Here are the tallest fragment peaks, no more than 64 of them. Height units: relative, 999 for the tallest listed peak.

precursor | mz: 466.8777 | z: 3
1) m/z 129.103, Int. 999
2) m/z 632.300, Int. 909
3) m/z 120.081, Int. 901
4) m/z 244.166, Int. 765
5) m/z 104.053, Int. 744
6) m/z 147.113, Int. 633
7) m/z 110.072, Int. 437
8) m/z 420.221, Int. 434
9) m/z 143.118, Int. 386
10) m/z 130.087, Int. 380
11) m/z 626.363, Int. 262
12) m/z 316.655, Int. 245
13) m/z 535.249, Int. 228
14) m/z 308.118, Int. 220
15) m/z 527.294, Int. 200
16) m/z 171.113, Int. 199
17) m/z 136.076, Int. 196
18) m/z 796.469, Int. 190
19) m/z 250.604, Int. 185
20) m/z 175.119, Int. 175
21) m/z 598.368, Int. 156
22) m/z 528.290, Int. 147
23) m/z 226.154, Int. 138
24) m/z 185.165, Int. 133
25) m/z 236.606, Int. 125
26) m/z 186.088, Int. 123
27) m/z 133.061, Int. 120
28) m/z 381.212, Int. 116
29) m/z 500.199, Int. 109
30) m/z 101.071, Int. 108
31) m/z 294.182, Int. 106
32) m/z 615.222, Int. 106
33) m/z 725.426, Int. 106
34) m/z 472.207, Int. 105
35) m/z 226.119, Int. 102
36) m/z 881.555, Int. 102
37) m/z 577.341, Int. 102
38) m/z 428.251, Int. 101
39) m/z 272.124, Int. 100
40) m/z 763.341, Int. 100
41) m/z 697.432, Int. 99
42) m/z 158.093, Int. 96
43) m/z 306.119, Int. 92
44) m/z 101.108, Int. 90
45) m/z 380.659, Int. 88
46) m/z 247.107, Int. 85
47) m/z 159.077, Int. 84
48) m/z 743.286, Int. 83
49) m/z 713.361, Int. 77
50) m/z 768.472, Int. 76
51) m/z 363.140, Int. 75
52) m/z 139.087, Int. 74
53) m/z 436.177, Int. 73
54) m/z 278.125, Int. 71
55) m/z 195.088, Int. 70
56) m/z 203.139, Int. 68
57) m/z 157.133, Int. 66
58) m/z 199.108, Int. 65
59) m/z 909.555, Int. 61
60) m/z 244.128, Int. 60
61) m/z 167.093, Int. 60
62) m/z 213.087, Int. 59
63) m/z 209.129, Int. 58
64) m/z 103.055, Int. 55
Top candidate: [Gln->pyro-Glu]-QGHGHDAGQFSFK (confident, 99%)
Formula: C62H83N19O19
Precursor error: +0.0 ppm
Intensity explained: 39%
Cleavages seen: 10 of 12
Protein's organism: Bordetella bronchiseptica
Precursor neutral mass: 1397.611 Da
Order taken from the database: Q1-H3
Peaks accounted for:
y1-H2O: 129.103
F immonium: 120.081
y1: 147.113
H immonium: 110.072
y1-NH3: 130.087
b6++: 308.118
b5++: 250.604
y3: 381.212
b5: 500.199
Q immonium: 101.071
y2: 294.182
b6: 615.222
a5: 472.207
b3: 306.119
K immonium: 101.108
b8: 743.286
y6: 713.361
b4: 363.140
b9++: 436.177
a3: 278.125
Likely also present: LRDAAVVALKDPK (3+), giving y2 244.166, b5 527.294, b6 626.363, b7 725.426, b8 796.469, b9 909.555

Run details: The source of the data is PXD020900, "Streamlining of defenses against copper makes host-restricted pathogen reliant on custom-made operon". Sample: Bordetella bronchiseptica. Recorded for this sample: material: cells; medium: Stainer-Scholte medium. The digesting enzyme was trypsin. Instrument: Q Exactive.